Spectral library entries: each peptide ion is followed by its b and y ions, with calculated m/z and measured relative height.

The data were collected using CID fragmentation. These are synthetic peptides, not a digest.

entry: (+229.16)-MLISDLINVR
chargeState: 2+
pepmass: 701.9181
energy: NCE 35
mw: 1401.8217
361.211   21 <b1>
388.230   2 <y3>
474.295   25 <b2>
501.314   2 <y4>
587.379   17 <b3>
614.398   100 <y5>
674.411   17 <b4>
729.425   6 <y6>
789.438   90 <b5>
816.457   21 <y7>
902.522   19 <b6>
929.541   19 <y8>
1015.606   10 <b7>
1042.625   19 <y9>
1129.649   8 <b8>
1228.717   6 <b9>

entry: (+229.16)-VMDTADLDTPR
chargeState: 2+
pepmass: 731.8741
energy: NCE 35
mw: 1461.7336
272.172   4 <y2>
301.169   7 <y5^2+>
329.239   35 <b1>
373.219   68 <y3>
460.279   7 <b2>
488.246   3 <y4>
575.306   73 <b3>
601.330   85 <y5>
676.354   6 <b4>
716.357   3 <y6>
747.391   6 <b5>
787.394   2 <y7>
862.418   99 <b6>
888.442   58 <y8>
975.502   7 <b7>
1003.469   8 <y9>
1090.529   100 <b8>
1134.510   22 <y10>
1191.576   10 <b9>
1288.629   3 <b10>

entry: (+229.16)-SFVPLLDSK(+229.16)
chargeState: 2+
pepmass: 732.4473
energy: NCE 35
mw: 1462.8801
317.202   8 <b1>
376.276   3 <y1>
451.281   1 <y6^2+>
463.308   66 <y2>
464.271   48 <b2>
563.339   72 <b3>
578.335   10 <y3>
660.392   1 <b4>
691.419   7 <y4>
773.476   6 <b5>
804.503   3 <y5>
886.560   6 <b6>
901.556   100 <y6>
1000.624   11 <y7>
1001.587   46 <b7>
1088.619   2 <b8>
1147.692   6 <y8>

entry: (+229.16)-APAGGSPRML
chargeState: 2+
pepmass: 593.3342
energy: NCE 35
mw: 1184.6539
301.207   40 <b1>
302.168   4 <y5^2+>
398.260   1 <b2>
443.234   4 <y9^2+>
462.267   39 <b8^2+>
469.297   4 <b3>
516.296   5 <y4>
526.319   3 <b4>
527.787   9 <b9^2+>
583.340   5 <b5>
603.328   1 <y5>
660.350   2 <y6>
670.372   23 <b6>
717.371   7 <y7>
788.408   4 <y8>
885.461   100 <y9>

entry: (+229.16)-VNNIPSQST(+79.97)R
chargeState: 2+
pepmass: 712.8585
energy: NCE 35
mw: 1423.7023
329.239   9 <b1>
356.133   2 <y2>
443.165   9 <y3>
548.743   4 <y9^2+>
557.324   13 <b3>
571.224   2 <y4>
658.256   25 <y5>
670.409   100 <b4>
755.308   48 <y6>
767.461   3 <b5>
854.493   5 <b6>
868.392   6 <y7>
982.552   18 <b7>
1069.584   7 <b8>
1096.478   13 <y9>
1250.598   2 <b9>

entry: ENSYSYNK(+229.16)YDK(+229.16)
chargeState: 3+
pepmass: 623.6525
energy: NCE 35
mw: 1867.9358
244.093   2 <b2>
327.687   2 <y3^2+>
331.125   2 <b3>
376.276   24 <y1>
491.303   56 <y2>
494.188   4 <b4>
506.316   30 <y4^2+>
563.337   100 <y5^2+>
581.220   8 <b5>
608.296   26 <b8^2+>
644.869   60 <y6^2+>
654.366   77 <y3>
688.385   99 <y7^2+>
689.827   34 <b9^2+>
744.284   4 <b6>
747.341   14 <b10^2+>
769.916   27 <y8^2+>
813.432   27 <y9^2+>
858.326   4 <b7>

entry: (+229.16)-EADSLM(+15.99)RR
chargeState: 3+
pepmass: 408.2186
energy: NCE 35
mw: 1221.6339
331.220   5 <y2>
339.689   100 <y5^2+>
359.213   5 <b1>
397.203   3 <y6^2+>
432.721   3 <y7^2+>
524.768   3 <b7^2+>
545.277   54 <b3>
632.309   3 <b4>

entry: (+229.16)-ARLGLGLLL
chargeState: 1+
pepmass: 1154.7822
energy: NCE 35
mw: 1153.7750
415.292   22 <y4>
457.308   20 <b2>
528.376   1 <y5>
570.393   7 <b3>
585.397   2 <y6>
627.414   5 <b4>
698.481   12 <y7>
740.498   9 <b5>
797.519   15 <b6>
854.582   15 <y8>
910.604   35 <b7>
1023.688   100 <b8>

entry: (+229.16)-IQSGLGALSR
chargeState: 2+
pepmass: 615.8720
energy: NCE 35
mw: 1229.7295
175.119   3 <y1>
262.151   3 <y2>
337.203   1 <y7^2+>
343.254   45 <b1>
375.235   6 <y3>
380.719   2 <y8^2+>
444.749   6 <y9^2+>
446.272   5 <y4>
471.313   34 <b2>
503.294   17 <y5>
558.345   20 <b3>
673.399   20 <y7>
728.450   19 <b5>
760.431   34 <y8>
785.472   27 <b6>
856.509   46 <b7>
888.490   100 <y9>
969.593   29 <b8>
1056.625   31 <b9>

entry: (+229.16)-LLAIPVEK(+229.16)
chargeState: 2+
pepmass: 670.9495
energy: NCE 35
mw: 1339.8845
499.826   2 <y7^2+>
527.375   95 <b3>
604.387   4 <y3>
640.460   100 <b4>
701.440   41 <y4>
737.512   1 <b5>
814.524   28 <y5>
836.581   4 <b6>
885.561   26 <y6>
965.623   7 <b7>
998.645   25 <y7>

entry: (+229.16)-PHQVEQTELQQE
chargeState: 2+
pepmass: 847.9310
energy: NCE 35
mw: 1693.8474
464.282   3 <b2>
517.262   3 <y4>
525.282   3 <b7^2+>
589.804   24 <b8^2+>
592.340   5 <b3>
646.304   26 <y5>
691.409   11 <b4>
710.375   45 <b10^2+>
747.352   3 <y6>
774.404   100 <b11^2+>
820.451   11 <b5>
948.510   11 <b6>
1049.558   5 <b7>
1178.600   16 <b8>
1291.684   21 <b9>
1419.743   13 <b10>

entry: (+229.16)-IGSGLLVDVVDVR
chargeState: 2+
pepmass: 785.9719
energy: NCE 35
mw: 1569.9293
274.187   75 <y2>
343.254   10 <b1>
389.214   2 <y3>
400.276   5 <b2>
487.308   6 <b3>
488.283   2 <y4>
544.329   9 <b4>
587.351   61 <y5>
657.413   24 <b5>
702.378   6 <y6>
770.497   16 <b6>
801.446   7 <y7>
869.566   25 <b7>
914.531   10 <y8>
984.593   96 <b8>
1027.615   4 <y9>
1083.661   16 <b9>
1084.636   14 <y10>
1171.668   6 <y11>
1182.729   13 <b10>
1228.690   29 <y12>
1297.756   100 <b11>
1396.825   6 <b12>

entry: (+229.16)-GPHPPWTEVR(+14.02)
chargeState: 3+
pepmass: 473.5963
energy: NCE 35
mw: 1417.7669
189.135   1 <y1>
261.155   5 <b3^2+>
287.192   3 <b1>
288.203   16 <y2>
309.682   2 <b4^2+>
384.244   2 <b2>
401.216   10 <y6^2+>
449.743   100 <y7^2+>
518.293   3 <y4>
521.303   73 <b3>
566.293   14 <b8^2+>
566.799   10 <y9^2+>
615.827   2 <b9^2+>
704.373   3 <y5>
801.425   11 <y6>
898.478   2 <y7>